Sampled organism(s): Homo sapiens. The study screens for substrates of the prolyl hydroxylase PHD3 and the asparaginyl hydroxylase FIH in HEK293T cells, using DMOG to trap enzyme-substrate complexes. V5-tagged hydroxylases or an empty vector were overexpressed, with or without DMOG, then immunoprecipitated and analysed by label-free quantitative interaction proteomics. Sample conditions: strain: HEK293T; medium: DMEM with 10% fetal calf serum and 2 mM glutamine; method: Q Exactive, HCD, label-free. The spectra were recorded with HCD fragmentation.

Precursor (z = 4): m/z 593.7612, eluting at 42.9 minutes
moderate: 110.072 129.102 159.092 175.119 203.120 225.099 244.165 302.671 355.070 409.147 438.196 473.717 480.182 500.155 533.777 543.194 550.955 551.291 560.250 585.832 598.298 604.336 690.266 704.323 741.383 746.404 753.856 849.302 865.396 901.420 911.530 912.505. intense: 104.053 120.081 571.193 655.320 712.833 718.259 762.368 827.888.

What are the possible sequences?
HSDC[+57.0215]AFMVDNEAIYDIC[+57.0215]RR
Confidence in the match: very strong, 99%

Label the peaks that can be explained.
104.053 Imm-M
110.072 Imm-H
120.081 Imm-F
175.119 y1
225.099 b2
302.671 y4^2+
500.155 b4
533.777 y8^2+
543.194 a5
571.193 b5
598.298 y9^2+
604.336 y4
655.320 y10^2+
690.266 a6
704.323 y11-NH3^2+
712.833 y11^2+
718.259 b6
753.856 y12-NH3^2+
762.368 y12^2+
827.888 y13^2+
849.302 b7
865.396 y6-NH3
901.420 y14^2+

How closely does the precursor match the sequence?
The computed m/z is 593.7609; the error is therefore +0.6 ppm.

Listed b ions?
b2, b4, b5, b6 and b7.

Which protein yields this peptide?
Tubulin alpha-1A chain (TUBA1A, Q71U36), residues 197 to 215 (shared; other genes: 7).